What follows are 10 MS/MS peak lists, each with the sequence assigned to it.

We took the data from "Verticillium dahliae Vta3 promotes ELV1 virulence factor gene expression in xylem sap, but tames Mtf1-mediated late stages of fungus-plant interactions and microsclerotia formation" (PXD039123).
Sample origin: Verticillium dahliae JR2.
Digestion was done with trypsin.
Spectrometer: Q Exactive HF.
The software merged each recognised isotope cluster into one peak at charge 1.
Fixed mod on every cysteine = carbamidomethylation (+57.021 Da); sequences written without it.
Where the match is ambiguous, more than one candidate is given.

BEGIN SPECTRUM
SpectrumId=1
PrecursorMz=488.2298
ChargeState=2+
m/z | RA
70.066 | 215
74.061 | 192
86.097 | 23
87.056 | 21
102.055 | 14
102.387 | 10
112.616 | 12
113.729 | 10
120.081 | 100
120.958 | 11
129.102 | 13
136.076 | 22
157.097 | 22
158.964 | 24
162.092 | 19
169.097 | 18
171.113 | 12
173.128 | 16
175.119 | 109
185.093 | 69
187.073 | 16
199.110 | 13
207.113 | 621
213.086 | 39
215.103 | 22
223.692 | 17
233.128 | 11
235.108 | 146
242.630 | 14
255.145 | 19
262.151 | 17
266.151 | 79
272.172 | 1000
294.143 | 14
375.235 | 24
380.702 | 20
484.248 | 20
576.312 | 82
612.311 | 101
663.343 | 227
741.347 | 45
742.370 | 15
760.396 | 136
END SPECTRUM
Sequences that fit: {"SFEGAPDPR": "98%"}
Molecular formula: C42H62N12O15; Calculated mass: 974.4458 Da; Bonds covered: 5 of 8; Order not fixed by the main ion series: S1-F2, G4-A5, P6-D7
Peaks accounted for: y2 (272.17), a2 (207.11), immonium P (70.07), b2 (235.11), y1 (175.12), y6 (612.31), immonium F (120.08), PD-CO internal (185.09), y7 (741.35), PD internal (213.09), y4 (484.25), y2-NH3 (255.15), AP internal (169.10), EG internal (187.07), y4++ (242.63), immonium E (102.06)

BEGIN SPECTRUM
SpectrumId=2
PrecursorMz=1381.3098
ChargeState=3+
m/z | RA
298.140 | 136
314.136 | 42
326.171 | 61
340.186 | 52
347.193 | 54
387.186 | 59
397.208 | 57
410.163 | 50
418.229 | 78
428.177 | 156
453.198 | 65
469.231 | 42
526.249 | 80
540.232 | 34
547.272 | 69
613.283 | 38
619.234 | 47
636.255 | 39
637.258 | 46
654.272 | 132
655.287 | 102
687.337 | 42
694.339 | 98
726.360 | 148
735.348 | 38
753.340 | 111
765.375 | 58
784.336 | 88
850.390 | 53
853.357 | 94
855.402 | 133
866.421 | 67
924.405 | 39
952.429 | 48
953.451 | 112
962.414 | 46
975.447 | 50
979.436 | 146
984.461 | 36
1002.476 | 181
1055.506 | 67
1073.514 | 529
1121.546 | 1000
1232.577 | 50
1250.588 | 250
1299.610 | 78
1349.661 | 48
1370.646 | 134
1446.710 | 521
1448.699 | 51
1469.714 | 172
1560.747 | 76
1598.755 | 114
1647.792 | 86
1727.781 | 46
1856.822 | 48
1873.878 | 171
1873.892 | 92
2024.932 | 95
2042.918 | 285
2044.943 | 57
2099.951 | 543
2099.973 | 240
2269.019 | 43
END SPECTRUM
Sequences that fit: {"KEEPEIEFAPEAVEEESVPEPESNPVEPASTAFEAAEK": "99%"}
Molecular formula: C181H273N41O70; Calculated mass: 4140.9063 Da; Bonds covered: 27 of 37; Order not fixed by the main ion series: K1-E3, P4-E5, P10-E11, S17-V18, P19-E20, P21-E22, P28-A29, A36-K38
Peaks accounted for: y11 (1121.55), b9 (1073.51), y14 (1446.71), b18 (2042.92), y12 (1250.59), y20 (2099.97), b8 (1002.48), b13 (1469.71), y18 (1873.88), PESN internal (428.18), b6 (726.36), b5-H2O++ (298.14), b12 (1370.65), b7 (855.40), PEPESN internal (654.27), b14 (1598.76), y9 (953.45), y6 (694.34), b18-H2O (2024.93), y16 (1647.79), PEAVE internal (526.25), y4 (418.23), b11 (1299.61), y15 (1560.75), y5 (547.27), y8 (866.42), b9-H2O (1055.51), PEPE internal (453.20), VPE internal (326.17), b3 (387.19), y7 (765.38), PEAV internal (397.21), y3 (347.19), PEI internal (340.19), y12-H2O (1232.58), y13 (1349.66), b16 (1856.82), b15 (1727.78), b20 (2269.02), PES internal (314.14), EPEI internal (469.23), PEIEFA internal (687.34), b5 (613.28), b8-H2O (984.46), PEPES internal (540.23)

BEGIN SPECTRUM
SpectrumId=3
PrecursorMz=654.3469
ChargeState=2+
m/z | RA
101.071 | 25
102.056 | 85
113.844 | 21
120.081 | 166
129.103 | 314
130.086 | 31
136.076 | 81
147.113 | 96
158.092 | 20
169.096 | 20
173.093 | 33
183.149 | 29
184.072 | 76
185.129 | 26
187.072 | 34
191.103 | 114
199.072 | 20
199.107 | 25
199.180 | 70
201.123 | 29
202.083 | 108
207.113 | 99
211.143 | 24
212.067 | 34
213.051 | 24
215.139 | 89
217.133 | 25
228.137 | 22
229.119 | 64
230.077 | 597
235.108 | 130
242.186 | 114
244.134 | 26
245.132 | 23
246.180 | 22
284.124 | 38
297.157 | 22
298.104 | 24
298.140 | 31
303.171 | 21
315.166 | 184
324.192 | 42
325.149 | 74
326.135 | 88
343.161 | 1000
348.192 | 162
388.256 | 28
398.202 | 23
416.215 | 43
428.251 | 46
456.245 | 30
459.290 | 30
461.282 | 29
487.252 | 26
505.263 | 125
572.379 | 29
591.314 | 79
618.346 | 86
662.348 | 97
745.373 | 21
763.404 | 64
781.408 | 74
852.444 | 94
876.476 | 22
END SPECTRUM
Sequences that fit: {"NDLIAYLKDATA": "99%"}
Molecular formula: C58H94N14O20; Calculated mass: 1306.6769 Da; Bonds covered: 7 of 11; Species: Verticillium dahliae; Order not fixed by the main ion series: N1-D2, K8-A10, T11-A12
Peaks accounted for: b3 (343.16), b2 (230.08), a3 (315.17), IAY internal (348.19), AY internal (235.11), y5 (505.26), y2 (191.10), LK internal (242.19), a2 (202.08), AY-CO internal (207.11), y8 (852.44), b3-NH3 (326.14), y6 (618.35), immonium Y (136.08), y7 (781.41), b3-H2O (325.15), y7-H2O (763.40), DL internal (229.12), a4 (428.25), KDAT internal (416.22), DA internal (187.07), b2-H2O (212.07), y2-H2O (173.09), b4 (456.25), DL-CO internal (201.12), y5-H2O (487.25), IA internal (185.13), b2-NH3 (213.05)

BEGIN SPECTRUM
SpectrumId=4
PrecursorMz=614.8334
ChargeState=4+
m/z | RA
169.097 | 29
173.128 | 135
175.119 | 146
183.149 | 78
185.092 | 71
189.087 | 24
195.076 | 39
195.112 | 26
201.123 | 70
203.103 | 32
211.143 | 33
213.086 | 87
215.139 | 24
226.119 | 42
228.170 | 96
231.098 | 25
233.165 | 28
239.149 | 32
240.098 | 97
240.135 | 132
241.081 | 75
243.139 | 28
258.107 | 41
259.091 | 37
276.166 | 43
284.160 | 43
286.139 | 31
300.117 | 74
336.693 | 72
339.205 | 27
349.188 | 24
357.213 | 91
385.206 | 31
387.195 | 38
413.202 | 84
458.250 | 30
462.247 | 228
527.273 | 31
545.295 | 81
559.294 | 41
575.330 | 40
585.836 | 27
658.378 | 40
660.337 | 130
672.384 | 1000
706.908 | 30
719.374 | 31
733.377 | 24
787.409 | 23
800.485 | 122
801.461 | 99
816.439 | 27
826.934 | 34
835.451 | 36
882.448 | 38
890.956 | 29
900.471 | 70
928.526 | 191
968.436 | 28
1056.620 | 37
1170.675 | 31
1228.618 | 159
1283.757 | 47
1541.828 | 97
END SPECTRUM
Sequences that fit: {"VKETSIEQEELNKQKPIWTR": "99%"}
Molecular formula: C108H178N30O35; Calculated mass: 2455.3071 Da; Bonds covered: 17 of 19; Order not fixed by the main ion series: V1-K2, T4-S5
Peaks accounted for: y5 (672.38), y3 (462.25), y7 (928.53), y1 (175.12), SI-CO internal (173.13), y6 (800.49), EQ-H2O internal (240.10), y12 (1541.83), b2 (228.17), b3 (357.21), ET-H2O internal (213.09), b5 (545.30), EE-H2O internal (241.08), y5++ (336.69), SI internal (201.12), y10 (1283.76), y2 (276.17), EQ internal (258.11), b6 (658.38), y4 (575.33), EE internal (259.09), y8 (1056.62), y13++ (835.45), y13-NH3++ (826.93), b2-NH3 (211.14), ET-CO internal (203.10), y9 (1170.68), b5-H2O (527.27), b7-H2O++ (385.21), b8++ (458.25), y11++ (706.91), y14-H2O++ (890.96), y9++ (585.84), b3-H2O (339.21), ET internal (231.10), TS internal (189.09), b7 (787.41)

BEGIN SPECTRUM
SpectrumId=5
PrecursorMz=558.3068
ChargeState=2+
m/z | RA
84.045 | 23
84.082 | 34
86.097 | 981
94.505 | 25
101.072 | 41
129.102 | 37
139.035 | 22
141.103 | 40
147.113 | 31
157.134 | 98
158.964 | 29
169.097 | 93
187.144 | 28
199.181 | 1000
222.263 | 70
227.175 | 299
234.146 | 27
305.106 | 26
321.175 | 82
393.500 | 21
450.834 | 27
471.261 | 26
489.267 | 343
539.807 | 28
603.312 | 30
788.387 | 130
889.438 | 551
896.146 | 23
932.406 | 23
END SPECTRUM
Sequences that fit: {"IITGQNPASSK": "99%"}
Molecular formula: C47H82N14O17; Calculated mass: 1114.5982 Da; Bonds covered: 7 of 10; Order not fixed by the main ion series: G4-Q5, P7-A8
Peaks accounted for: a2 (199.18), immonium L/I (86.10), y9 (889.44), y5 (489.27), b2 (227.18), y8 (788.39), PA internal (169.10), y3 (321.18), immonium Q (101.07), PA-CO internal (141.10), y1-H2O (129.10), immonium K-NH3 (84.08), y1 (147.11), y6 (603.31), y2 (234.15), y5-H2O (471.26), immonium Q-NH3 (84.05)

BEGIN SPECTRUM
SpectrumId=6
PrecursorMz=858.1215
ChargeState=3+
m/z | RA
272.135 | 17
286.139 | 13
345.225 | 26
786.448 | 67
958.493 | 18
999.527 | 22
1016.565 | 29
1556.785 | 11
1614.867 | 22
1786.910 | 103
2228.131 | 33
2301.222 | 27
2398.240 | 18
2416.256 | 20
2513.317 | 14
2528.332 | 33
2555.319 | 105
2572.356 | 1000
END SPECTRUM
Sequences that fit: {"RDFAAVSLRPGTLTEGDVGGVELGR": "90%"}
Molecular formula: C110H182N34O37; Calculated mass: 2571.3405 Da; Bonds covered: 7 of 24; Order not fixed by the main ion series: F3-R9, P10-E15, G16-D17, V18-E22, L23-G24
Peaks accounted for: precursor (2572.36), b17 (1786.91), y8 (786.45), b22 (2228.13), b9 (1016.57), y23 (2301.22), y3 (345.23), b15 (1614.87), y24 (2416.26), b24 (2398.24), y10 (958.49), b2 (272.14), GVE internal (286.14), y16 (1556.79)

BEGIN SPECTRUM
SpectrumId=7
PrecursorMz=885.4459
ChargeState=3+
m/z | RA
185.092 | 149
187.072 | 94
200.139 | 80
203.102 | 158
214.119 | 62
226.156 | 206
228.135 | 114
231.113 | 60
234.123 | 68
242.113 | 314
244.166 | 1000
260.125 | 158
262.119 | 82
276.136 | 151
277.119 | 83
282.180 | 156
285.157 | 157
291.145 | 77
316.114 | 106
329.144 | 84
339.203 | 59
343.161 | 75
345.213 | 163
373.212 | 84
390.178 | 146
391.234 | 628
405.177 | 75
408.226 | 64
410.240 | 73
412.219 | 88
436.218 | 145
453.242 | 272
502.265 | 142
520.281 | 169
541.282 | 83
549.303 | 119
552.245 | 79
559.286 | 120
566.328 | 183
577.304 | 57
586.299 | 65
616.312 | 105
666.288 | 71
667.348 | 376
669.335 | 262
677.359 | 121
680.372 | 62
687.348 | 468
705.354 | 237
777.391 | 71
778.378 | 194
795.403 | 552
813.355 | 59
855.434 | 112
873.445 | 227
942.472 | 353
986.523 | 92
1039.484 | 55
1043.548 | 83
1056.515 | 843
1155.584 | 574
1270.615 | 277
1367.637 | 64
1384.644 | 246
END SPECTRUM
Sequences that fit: {"TTGLGFGAPALGNLNDVNFQFEFPK": "99%"}
Molecular formula: C123H180N30O36; Calculated mass: 2653.3177 Da; Bonds covered: 18 of 24; Order not fixed by the main ion series: G5-F6, G7-A8, P9-A10, N13-L14, P24-K25
Peaks accounted for: y2 (244.17), y8 (1056.52), y3 (391.23), y9 (1155.58), y6 (795.40), b8-H2O (687.35), y5 (667.35), y7 (942.47), b3-H2O (242.11), y10 (1270.62), y11 (1384.64), b8 (705.35), b10 (873.45), y2-H2O (226.16), y6-NH3 (778.38), PALGNL internal (566.33), y4 (520.28), a4 (345.21), b2 (203.10), b3 (260.13), LGN internal (285.16), PAL internal (282.18), FQ internal (276.14), b2-H2O (185.09), NFQ internal (390.18), y4-H2O (502.27), a8 (677.36), b6-H2O (559.29), a6 (549.30), NL internal (228.14), b10-H2O (855.43), b7-H2O (616.31), b11 (986.52), b5-H2O (412.22), NDV internal (329.14), b4 (373.21), FE internal (277.12), b12 (1043.55), NF internal (262.12), NL-CO internal (200.14), FQFE internal (552.25), QFE internal (405.18), LND internal (343.16), y6-H2O (777.39), NF-CO internal (234.12), y11-NH3 (1367.64), VN internal (214.12), PALG internal (339.20), b6 (577.30), y8-NH3 (1039.48)

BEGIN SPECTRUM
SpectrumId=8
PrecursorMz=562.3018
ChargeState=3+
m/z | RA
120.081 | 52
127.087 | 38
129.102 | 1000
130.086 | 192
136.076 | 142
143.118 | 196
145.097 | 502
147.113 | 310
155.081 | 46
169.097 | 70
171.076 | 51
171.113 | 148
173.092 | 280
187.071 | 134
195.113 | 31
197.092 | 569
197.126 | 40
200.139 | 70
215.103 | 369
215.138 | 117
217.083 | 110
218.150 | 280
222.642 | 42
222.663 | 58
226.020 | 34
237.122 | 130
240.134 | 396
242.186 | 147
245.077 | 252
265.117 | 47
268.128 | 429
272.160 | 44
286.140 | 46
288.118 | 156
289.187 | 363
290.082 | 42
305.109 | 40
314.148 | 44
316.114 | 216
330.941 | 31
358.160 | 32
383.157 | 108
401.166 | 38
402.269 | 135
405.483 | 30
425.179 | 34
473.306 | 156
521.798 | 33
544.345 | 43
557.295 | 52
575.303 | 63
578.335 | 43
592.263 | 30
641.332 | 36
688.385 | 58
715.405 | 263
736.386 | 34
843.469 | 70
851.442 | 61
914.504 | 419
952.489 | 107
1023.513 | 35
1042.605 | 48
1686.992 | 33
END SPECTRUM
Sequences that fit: {"[+42.0106]-ATADELKAQGNAAIAAK": "99%"}
Molecular formula: C71H121N21O26; Calculated mass: 1683.8792 Da; Bonds covered: 13 of 16; Species: Verticillium dahliae; Order not fixed by the main ion series: A1-T2, E5-L6, G10-N11
Peaks accounted for: y1-H2O (129.10), b2-H2O (197.09), y3++ (145.10), b3-H2O (268.13), y10 (914.50), b2 (215.10), y3 (289.19), y1 (147.11), TA internal (173.09), y2 (218.15), y8 (715.41), DE internal (245.08), ADE internal (316.11), y1-NH3 (130.09), y5 (473.31), TAD internal (288.12), LK internal (242.19), y4 (402.27), AD internal (187.07), DE-CO internal (217.08), b4-H2O (383.16), y9 (843.47), y2-H2O (200.14), y11 (1042.61), b3 (286.14), TA-H2O internal (155.08), y3-NH3 (272.16), GNAA internal (314.15), y6 (544.35), b4 (401.17), y11++ (521.80), DEL internal (358.16)

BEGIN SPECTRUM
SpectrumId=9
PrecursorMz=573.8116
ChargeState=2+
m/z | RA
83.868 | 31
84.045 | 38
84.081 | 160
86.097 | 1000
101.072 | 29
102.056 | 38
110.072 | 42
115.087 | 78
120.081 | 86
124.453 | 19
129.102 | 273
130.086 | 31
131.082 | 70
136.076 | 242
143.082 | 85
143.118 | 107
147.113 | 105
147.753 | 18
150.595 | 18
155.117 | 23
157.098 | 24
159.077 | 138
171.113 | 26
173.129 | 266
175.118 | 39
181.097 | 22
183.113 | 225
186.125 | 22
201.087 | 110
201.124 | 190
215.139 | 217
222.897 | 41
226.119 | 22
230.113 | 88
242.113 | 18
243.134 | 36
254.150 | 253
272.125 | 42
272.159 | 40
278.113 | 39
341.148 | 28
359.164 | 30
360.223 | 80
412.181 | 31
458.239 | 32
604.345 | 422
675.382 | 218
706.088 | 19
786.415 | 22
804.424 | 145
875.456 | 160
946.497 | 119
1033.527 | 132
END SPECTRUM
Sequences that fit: {"ISAAEAPFGGVK": "99%"}
Molecular formula: C52H83N13O16; Calculated mass: 1145.6081 Da; Bonds covered: 8 of 11; Order not fixed by the main ion series: P7-F8, G9-V11
Peaks accounted for: immonium L/I (86.10), y6 (604.35), y1-H2O (129.10), a2 (173.13), b3-H2O (254.15), b2-H2O (183.11), y7 (675.38), b2 (201.12), immonium K-NH3 (84.08), y9 (875.46), y8 (804.42), SA internal (159.08), y11 (1033.53), y10 (946.50), AE internal (201.09), y1 (147.11), SAA internal (230.11), immonium F (120.08), AA internal (143.08), y4 (360.22), AA-CO internal (115.09), SA-CO internal (131.08), AAE internal (272.13), b3 (272.16), immonium E (102.06), immonium E-H2O (84.05), PFGGV internal (458.24), y1-NH3 (130.09), GV internal (157.10), y8-H2O (786.42)

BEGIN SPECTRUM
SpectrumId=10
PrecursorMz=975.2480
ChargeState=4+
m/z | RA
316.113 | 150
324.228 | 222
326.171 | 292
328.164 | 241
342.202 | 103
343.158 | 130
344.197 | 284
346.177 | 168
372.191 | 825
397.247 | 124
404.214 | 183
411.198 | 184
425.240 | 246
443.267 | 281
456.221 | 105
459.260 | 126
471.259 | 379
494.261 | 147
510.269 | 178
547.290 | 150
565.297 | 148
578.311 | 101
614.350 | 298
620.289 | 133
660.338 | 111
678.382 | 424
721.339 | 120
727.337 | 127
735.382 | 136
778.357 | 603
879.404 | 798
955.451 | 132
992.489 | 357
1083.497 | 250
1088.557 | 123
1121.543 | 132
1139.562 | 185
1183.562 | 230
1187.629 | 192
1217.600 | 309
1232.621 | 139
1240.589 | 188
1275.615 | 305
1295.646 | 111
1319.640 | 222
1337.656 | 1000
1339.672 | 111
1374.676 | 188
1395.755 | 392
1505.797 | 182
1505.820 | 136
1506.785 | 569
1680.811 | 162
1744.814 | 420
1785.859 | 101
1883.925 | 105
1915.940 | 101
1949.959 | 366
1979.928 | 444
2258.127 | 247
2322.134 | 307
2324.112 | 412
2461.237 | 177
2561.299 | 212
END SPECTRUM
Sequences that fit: {"APAPLDIPGQQVPFLGLHYFDGAGVPTFLTGTSEADAK": "90%"}
Molecular formula: C180H269N43O54; Calculated mass: 3896.9625 Da; Bonds covered: 14 of 37; Species: Verticillium dahliae; Order not fixed by the main ion series: A1-D6, P8-Q11, P13-Y19, F20-V25, S33-E34, A35-K38
Peaks accounted for: y13 (1337.66), y9 (879.40), y8 (778.36), b7 (678.38), y10 (992.49), PLD internal (326.17), VPF internal (344.20), y21-H2O++ (1083.50), PTF-H2O internal (328.16), y13-H2O (1319.64), b25 (2561.30), b12 (1187.63), y12 (1240.59), y11 (1139.56), PGQQ internal (411.20), y4 (404.21), PGQQV internal (510.27), PTF internal (346.18), EAD internal (316.11), b6-H2O (547.29), b6 (565.30), PAPLD internal (494.26), y6 (620.29), y11-H2O (1121.54), PTFL internal (459.26), b11 (1088.56), y7 (721.34), y13-H2O++ (660.34), y19 (1883.93), LDI internal (342.20)